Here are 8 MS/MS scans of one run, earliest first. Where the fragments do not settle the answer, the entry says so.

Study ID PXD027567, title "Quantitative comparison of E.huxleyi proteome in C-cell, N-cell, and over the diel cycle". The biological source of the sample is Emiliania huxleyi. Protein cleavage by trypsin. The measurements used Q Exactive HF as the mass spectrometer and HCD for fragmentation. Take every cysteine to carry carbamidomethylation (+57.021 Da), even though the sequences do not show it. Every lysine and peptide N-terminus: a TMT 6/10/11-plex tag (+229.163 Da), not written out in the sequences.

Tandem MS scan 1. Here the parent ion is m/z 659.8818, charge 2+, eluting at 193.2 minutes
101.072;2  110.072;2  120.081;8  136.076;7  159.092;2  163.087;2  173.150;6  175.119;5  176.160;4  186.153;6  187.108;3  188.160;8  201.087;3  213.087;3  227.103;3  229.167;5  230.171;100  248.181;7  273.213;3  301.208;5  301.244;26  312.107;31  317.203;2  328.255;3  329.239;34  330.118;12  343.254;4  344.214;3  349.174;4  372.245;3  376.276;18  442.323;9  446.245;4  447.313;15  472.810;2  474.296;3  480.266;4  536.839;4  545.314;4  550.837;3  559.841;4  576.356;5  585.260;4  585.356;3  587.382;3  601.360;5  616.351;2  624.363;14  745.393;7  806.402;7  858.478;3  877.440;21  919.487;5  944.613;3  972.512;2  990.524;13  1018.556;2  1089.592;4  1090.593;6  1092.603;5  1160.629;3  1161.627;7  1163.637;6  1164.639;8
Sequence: no reliable match

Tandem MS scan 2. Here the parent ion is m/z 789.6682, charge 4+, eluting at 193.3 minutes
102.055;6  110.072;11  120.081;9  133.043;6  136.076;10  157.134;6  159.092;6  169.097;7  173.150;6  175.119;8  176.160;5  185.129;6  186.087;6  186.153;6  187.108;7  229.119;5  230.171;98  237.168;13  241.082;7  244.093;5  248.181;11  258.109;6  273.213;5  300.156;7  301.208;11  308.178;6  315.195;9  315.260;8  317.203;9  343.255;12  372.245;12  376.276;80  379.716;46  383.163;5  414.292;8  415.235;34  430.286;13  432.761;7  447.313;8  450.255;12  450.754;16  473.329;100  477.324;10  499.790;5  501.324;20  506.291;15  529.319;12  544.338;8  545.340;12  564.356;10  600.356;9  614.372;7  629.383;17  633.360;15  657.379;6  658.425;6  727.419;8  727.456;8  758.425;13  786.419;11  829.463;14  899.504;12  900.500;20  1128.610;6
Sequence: SIAQEAALDVQGIGPANENVDSLCPK isolated at M+1 - high
Formula: C129[13C]8H226N34[15N]2O46S
Calculated mass: 3153.6382 Da
Interpreted peaks:
102.055;6(immonium E)  110.072;11(unknown)  120.081;9(unknown)  133.043;6(immonium C(cam))  136.076;10(unknown)  157.134;6(unknown)  159.092;6(unknown)  169.097;7(unknown)  173.150;6(unknown)  175.119;8(unknown)  176.160;5(unknown)  185.129;6(unknown)  186.087;6(unknown)  186.153;6(unknown)  187.108;7(unknown)  229.119;5(unknown)  230.171;98(whole tag)  237.168;13(y2^2)  241.082;7(unknown)  244.093;5(unknown)  248.181;11(unknown)  258.109;6(unknown)  273.213;5(unknown)  300.156;7(int. ALD)  301.208;11(unknown)  308.178;6(unknown)  315.195;9(unknown)  315.260;8(unknown)  317.203;9(b1)  343.255;12(unknown)  372.245;12(unknown)  376.276;80(y1)  379.716;46(unknown)  383.163;5(unknown)  414.292;8(unknown)  415.235;34(unknown)  430.286;13(b2)  432.761;7(unknown)  447.313;8(unknown)  450.255;12(unknown)  450.754;16(unknown)  473.329;100(y2)  477.324;10(unknown)  499.790;5(unknown)  501.324;20(b3)  506.291;15(unknown)  529.319;12(unknown)  544.338;8(unknown)  545.340;12(unknown)  564.356;10(unknown)  600.356;9(unknown)  614.372;7(unknown)  629.383;17(b4)  633.360;15(y3)  657.379;6(unknown)  658.425;6(unknown)  727.419;8(unknown)  727.456;8(unknown)  758.425;13(b5)  786.419;11(unknown)  829.463;14(b6)  899.504;12(unknown)  900.500;20(b7)  1128.610;6(b9)

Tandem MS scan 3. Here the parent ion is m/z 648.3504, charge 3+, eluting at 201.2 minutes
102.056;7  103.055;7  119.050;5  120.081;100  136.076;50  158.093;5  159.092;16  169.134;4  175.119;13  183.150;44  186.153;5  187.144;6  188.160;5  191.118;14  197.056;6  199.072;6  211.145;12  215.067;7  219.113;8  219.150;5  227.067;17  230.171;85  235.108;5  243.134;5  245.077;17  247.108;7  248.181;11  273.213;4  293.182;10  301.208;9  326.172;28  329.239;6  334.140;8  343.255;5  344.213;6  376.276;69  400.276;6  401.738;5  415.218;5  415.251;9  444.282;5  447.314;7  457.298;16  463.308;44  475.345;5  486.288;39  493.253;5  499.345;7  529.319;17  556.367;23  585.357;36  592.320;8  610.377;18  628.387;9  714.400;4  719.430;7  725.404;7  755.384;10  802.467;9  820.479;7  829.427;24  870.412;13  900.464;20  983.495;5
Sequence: ANAVEDAVFADFSK isolated at M+1 - very high
Formula: C82[13C]8H138N18[15N]2O27
Calculated mass: 1941.0249 Da
Interpreted peaks:
102.056;7(immonium E)  103.055;7(unknown)  119.050;5(unknown)  120.081;100(immonium F)  136.076;50(unknown)  158.093;5(unknown)  159.092;16(unknown)  169.134;4(unknown)  175.119;13(unknown)  183.150;44(unknown)  186.153;5(unknown)  187.144;6(unknown)  188.160;5(unknown)  191.118;14(unknown)  197.056;6(unknown)  199.072;6(unknown)  211.145;12(unknown)  215.067;7(unknown)  219.113;8(unknown)  219.150;5(unknown)  227.067;17(unknown)  230.171;85(whole tag)  235.108;5(unknown)  243.134;5(unknown)  245.077;17(unknown)  247.108;7(unknown)  248.181;11(unknown)  273.213;4(a1)  293.182;10(unknown)  301.208;9(b1)  326.172;28(unknown)  329.239;6(unknown)  334.140;8(int. FAD)  343.255;5(unknown)  344.213;6(unknown)  376.276;69(y1)  400.276;6(unknown)  401.738;5(unknown)  415.218;5(unknown)  415.251;9(b2)  444.282;5(unknown)  447.314;7(unknown)  457.298;16(unknown)  463.308;44(y2)  475.345;5(unknown)  486.288;39(b3)  493.253;5(unknown)  499.345;7(unknown)  529.319;17(unknown)  556.367;23(unknown)  585.357;36(b4)  592.320;8(unknown)  610.377;18(y3)  628.387;9(unknown)  714.400;4(b5)  719.430;7(unknown)  725.404;7(y4)  755.384;10(unknown)  802.467;9(unknown)  820.479;7(unknown)  829.427;24(b6)  870.412;13(unknown)  900.464;20(b7)  983.495;5(unknown)

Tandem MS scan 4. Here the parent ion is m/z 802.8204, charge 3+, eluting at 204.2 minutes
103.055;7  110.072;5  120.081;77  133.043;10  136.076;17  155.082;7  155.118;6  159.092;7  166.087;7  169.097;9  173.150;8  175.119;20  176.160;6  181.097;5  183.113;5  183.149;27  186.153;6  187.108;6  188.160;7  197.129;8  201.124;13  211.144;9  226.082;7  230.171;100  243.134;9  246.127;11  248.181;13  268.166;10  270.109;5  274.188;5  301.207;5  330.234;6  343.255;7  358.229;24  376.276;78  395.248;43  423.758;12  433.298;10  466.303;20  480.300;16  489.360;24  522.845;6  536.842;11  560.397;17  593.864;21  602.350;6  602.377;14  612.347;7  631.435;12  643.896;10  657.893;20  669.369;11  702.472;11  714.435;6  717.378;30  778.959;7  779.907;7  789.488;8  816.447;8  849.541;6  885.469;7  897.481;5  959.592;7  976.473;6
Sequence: SKDGLLNQLEFAAAIK isolated at M+1 - very high
Formula: C101[13C]12H188N23[15N]3O30
Calculated mass: 2404.4298 Da
Interpreted peaks:
103.055;7(unknown)  110.072;5(unknown)  120.081;77(immonium F)  133.043;10(unknown)  136.076;17(unknown)  155.082;7(unknown)  155.118;6(unknown)  159.092;7(unknown)  166.087;7(unknown)  169.097;9(unknown)  173.150;8(unknown)  175.119;20(unknown)  176.160;6(unknown)  181.097;5(unknown)  183.113;5(unknown)  183.149;27(unknown)  186.153;6(unknown)  187.108;6(unknown)  188.160;7(unknown)  197.129;8(unknown)  201.124;13(unknown)  211.144;9(unknown)  226.082;7(unknown)  230.171;100(whole tag)  243.134;9(int. LE)  246.127;11(unknown)  248.181;13(unknown)  268.166;10(unknown)  270.109;5(unknown)  274.188;5(unknown)  301.207;5(unknown)  330.234;6(unknown)  343.255;7(unknown)  358.229;24(unknown)  376.276;78(y1)  395.248;43(b3^2)  423.758;12(b4^2)  433.298;10(unknown)  466.303;20(unknown)  480.300;16(b5^2)  489.360;24(y2)  522.845;6(unknown)  536.842;11(b6^2)  560.397;17(y3)  593.864;21(b7^2)  602.350;6(unknown)  602.377;14(unknown)  612.347;7(unknown)  631.435;12(y4)  643.896;10(unknown)  657.893;20(b8^2)  669.369;11(unknown)  702.472;11(y5)  714.435;6(b9^2)  717.378;30(unknown)  778.959;7(b10^2)  779.907;7(unknown)  789.488;8(b3)  816.447;8(unknown)  849.541;6(y6)  885.469;7(unknown)  897.481;5(unknown)  959.592;7(b5)  976.473;6(unknown)

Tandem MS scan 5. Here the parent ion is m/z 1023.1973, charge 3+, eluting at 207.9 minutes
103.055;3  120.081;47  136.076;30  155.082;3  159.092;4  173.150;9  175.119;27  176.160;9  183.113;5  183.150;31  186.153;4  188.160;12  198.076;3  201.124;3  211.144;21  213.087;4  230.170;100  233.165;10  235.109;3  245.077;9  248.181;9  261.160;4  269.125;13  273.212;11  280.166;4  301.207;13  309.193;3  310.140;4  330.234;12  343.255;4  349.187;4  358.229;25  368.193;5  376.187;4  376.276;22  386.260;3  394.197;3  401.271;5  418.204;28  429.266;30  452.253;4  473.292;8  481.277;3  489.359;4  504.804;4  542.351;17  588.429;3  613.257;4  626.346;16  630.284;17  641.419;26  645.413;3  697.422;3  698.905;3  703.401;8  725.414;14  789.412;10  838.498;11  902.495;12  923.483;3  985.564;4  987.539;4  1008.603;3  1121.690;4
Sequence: QAM(+15.99)GGVLFIDEAYYLYKPDNER isolated at M+1 - high
Formula: C134[13C]8H214N30[15N]2O41S
Calculated mass: 3065.5574 Da
Interpreted peaks:
103.055;3(unknown)  120.081;47(immonium F)  136.076;30(immonium Y)  155.082;3(unknown)  159.092;4(unknown)  173.150;9(unknown)  175.119;27(y1)  176.160;9(unknown)  183.113;5(unknown)  183.150;31(unknown)  186.153;4(unknown)  188.160;12(unknown)  198.076;3(unknown)  201.124;3(unknown)  211.144;21(unknown)  213.087;4(unknown)  230.170;100(whole tag)  233.165;10(unknown)  235.109;3(unknown)  245.077;9(unknown)  248.181;9(unknown)  261.160;4(unknown)  269.125;13(unknown)  273.212;11(unknown)  280.166;4(unknown)  301.207;13(unknown)  309.193;3(unknown)  310.140;4(unknown)  330.234;12(a1)  343.255;4(unknown)  349.187;4(unknown)  358.229;25(b1)  368.193;5(unknown)  376.187;4(int. FID)  376.276;22(unknown)  386.260;3(unknown)  394.197;3(unknown)  401.271;5(a2)  418.204;28(y3)  429.266;30(b2)  452.253;4(unknown)  473.292;8(unknown)  481.277;3(unknown)  489.359;4(unknown)  504.804;4(unknown)  542.351;17(unknown)  588.429;3(unknown)  613.257;4(y5-NH3)  626.346;16(b5-CH4SO)  630.284;17(y5)  641.419;26(unknown)  645.413;3(unknown)  697.422;3(unknown)  698.905;3(unknown)  703.401;8(unknown)  725.414;14(b6-CH4SO)  789.412;10(b6)  838.498;11(b7-CH4SO)  902.495;12(b7)  923.483;3(unknown)  985.564;4(b8-CH4SO)  987.539;4(y6)  1008.603;3(unknown)  1121.690;4(unknown)

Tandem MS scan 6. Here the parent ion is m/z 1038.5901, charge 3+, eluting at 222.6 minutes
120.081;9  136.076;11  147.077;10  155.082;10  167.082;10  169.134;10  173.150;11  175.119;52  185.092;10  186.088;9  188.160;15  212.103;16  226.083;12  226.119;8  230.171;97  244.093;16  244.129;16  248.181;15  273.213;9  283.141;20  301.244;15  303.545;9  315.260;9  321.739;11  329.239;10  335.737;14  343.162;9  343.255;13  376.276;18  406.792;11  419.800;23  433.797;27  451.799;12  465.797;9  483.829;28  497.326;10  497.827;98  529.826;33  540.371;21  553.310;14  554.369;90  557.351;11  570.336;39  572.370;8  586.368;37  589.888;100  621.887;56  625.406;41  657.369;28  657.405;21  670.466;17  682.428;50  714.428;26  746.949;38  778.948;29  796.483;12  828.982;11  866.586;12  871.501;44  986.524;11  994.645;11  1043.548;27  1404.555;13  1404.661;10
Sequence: M(+15.99)KPVQLAANEVVTTLGDTLSPNALR isolated at M+1 - very high
Formula: C130[13C]8H236N34[15N]2O42S
Calculated mass: 3111.7368 Da
Interpreted peaks:
120.081;9(unknown)  136.076;11(unknown)  147.077;10(unknown)  155.082;10(unknown)  167.082;10(unknown)  169.134;10(unknown)  173.150;11(unknown)  175.119;52(y1)  185.092;10(unknown)  186.088;9(unknown)  188.160;15(unknown)  212.103;16(unknown)  226.083;12(unknown)  226.119;8(unknown)  230.171;97(whole tag)  244.093;16(unknown)  244.129;16(unknown)  248.181;15(unknown)  273.213;9(unknown)  283.141;20(int. PNA)  301.244;15(unknown)  303.545;9(unknown)  315.260;9(unknown)  321.739;11(unknown)  329.239;10(unknown)  335.737;14(unknown)  343.162;9(int. NEV)  343.255;13(unknown)  376.276;18(unknown)  406.792;11(unknown)  419.800;23(unknown)  433.797;27(unknown)  451.799;12(unknown)  465.797;9(b4^2)  483.829;28(unknown)  497.326;10(unknown)  497.827;98(unknown)  529.826;33(b5^2)  540.371;21(unknown)  553.310;14(y5-NH3)  554.369;90(unknown)  557.351;11(unknown)  570.336;39(y5)  572.370;8(unknown)  586.368;37(b6^2)  589.888;100(unknown)  621.887;56(b7^2)  625.406;41(unknown)  657.369;28(y6)  657.405;21(b8^2)  670.466;17(b2-CH4SO)  682.428;50(unknown)  714.428;26(b9^2)  746.949;38(unknown)  778.948;29(b10^2)  796.483;12(unknown)  828.982;11(unknown)  866.586;12(b4-CH4SO)  871.501;44(y8)  986.524;11(y9)  994.645;11(b5-CH4SO)  1043.548;27(y10)  1404.555;13(unknown)  1404.661;10(unknown)

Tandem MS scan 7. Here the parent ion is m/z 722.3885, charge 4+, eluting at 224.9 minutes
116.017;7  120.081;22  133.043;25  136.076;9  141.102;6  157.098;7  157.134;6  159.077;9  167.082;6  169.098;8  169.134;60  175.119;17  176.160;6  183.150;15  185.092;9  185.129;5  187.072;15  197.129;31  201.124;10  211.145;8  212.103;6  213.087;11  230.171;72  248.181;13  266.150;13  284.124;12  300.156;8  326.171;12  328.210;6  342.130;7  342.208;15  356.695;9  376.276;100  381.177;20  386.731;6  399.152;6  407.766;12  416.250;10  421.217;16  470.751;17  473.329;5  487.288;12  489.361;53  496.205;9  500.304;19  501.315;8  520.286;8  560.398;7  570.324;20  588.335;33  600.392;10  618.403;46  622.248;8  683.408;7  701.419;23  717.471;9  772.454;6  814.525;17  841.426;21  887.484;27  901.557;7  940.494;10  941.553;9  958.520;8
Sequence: WATLADACPPADDGSLLSPVELK isolated at M+2 - very high
Formula: C123[13C]8H208N28[15N]2O40S
Calculated mass: 2883.5094 Da
Interpreted peaks:
116.017;7(unknown)  120.081;22(unknown)  133.043;25(immonium C(cam))  136.076;9(unknown)  141.102;6(unknown)  157.098;7(unknown)  157.134;6(unknown)  159.077;9(unknown)  167.082;6(unknown)  169.098;8(unknown)  169.134;60(unknown)  175.119;17(unknown)  176.160;6(unknown)  183.150;15(unknown)  185.092;9(unknown)  185.129;5(unknown)  187.072;15(unknown)  197.129;31(unknown)  201.124;10(unknown)  211.145;8(unknown)  212.103;6(unknown)  213.087;11(unknown)  230.171;72(whole tag)  248.181;13(unknown)  266.150;13(int. PPA)  284.124;12(int. PAD)  300.156;8(int. LAD)  326.171;12(int. PVE)  328.210;6(unknown)  342.130;7(unknown)  342.208;15(unknown)  356.695;9(unknown)  376.276;100(y1)  381.177;20(int. PPAD)  386.731;6(unknown)  399.152;6(int. PADD)  407.766;12(y5^2)  416.250;10(b1)  421.217;16(unknown)  470.751;17(unknown)  473.329;5(unknown)  487.288;12(b2)  489.361;53(y2)  496.205;9(int. PPADD)  500.304;19(unknown)  501.315;8(unknown)  520.286;8(unknown)  560.398;7(unknown)  570.324;20(b3-H2O)  588.335;33(b3)  600.392;10(y3-H2O)  618.403;46(y3)  622.248;8(unknown)  683.408;7(b4-H2O)  701.419;23(b4)  717.471;9(y4)  772.454;6(b5)  814.525;17(y5)  841.426;21(unknown)  887.484;27(b6)  901.557;7(y6)  940.494;10(unknown)  941.553;9(unknown)  958.520;8(b7)

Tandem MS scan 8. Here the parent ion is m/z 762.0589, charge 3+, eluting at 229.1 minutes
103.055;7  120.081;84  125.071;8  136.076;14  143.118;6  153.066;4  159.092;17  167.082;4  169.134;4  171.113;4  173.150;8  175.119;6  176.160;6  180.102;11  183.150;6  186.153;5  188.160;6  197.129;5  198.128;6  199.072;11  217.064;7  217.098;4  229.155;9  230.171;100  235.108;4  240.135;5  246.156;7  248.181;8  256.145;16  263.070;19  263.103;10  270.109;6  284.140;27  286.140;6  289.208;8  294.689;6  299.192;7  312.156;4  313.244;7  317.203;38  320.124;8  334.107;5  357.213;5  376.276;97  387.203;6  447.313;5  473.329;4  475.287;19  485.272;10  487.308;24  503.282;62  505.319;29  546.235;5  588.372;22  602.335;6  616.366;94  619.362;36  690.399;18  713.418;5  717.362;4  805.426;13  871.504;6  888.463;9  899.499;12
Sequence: SWLPWFDGLM(+15.99)DANEK isolated at M+1 - very high
Formula: C100[13C]8H157N21[15N]2O29S
Calculated mass: 2282.1447 Da
Interpreted peaks:
103.055;7(unknown)  120.081;84(immonium F)  125.071;8(unknown)  136.076;14(unknown)  143.118;6(int. GL-CO)  153.066;4(unknown)  159.092;17(immonium W)  167.082;4(unknown)  169.134;4(unknown)  171.113;4(int. GL)  173.150;8(unknown)  175.119;6(unknown)  176.160;6(unknown)  180.102;11(unknown)  183.150;6(unknown)  186.153;5(unknown)  188.160;6(unknown)  197.129;5(unknown)  198.128;6(unknown)  199.072;11(unknown)  217.064;7(unknown)  217.098;4(unknown)  229.155;9(unknown)  230.171;100(whole tag)  235.108;4(int. FD-CO)  240.135;5(unknown)  246.156;7(unknown)  248.181;8(unknown)  256.145;16(int. PW-CO)  263.070;19(int. M(+15.99)D)  263.103;10(int. FD)  270.109;6(unknown)  284.140;27(int. PW)  286.140;6(int. DGL)  289.208;8(a1)  294.689;6(unknown)  299.192;7(unknown)  312.156;4(unknown)  313.244;7(unknown)  317.203;38(b1)  320.124;8(int. FDG)  334.107;5(int. M(+15.99)DA)  357.213;5(unknown)  376.276;97(y1)  387.203;6(unknown)  447.313;5(unknown)  473.329;4(unknown)  475.287;19(a2)  485.272;10(b2-H2O)  487.308;24(y2-H2O)  503.282;62(b2)  505.319;29(y2)  546.235;5(int. PWFD)  588.372;22(a3)  602.335;6(y3-NH3)  616.366;94(b3)  619.362;36(y3)  690.399;18(y4)  713.418;5(b4)  717.362;4(unknown)  805.426;13(y5)  871.504;6(a5)  888.463;9(y6-CH4SO)  899.499;12(b5)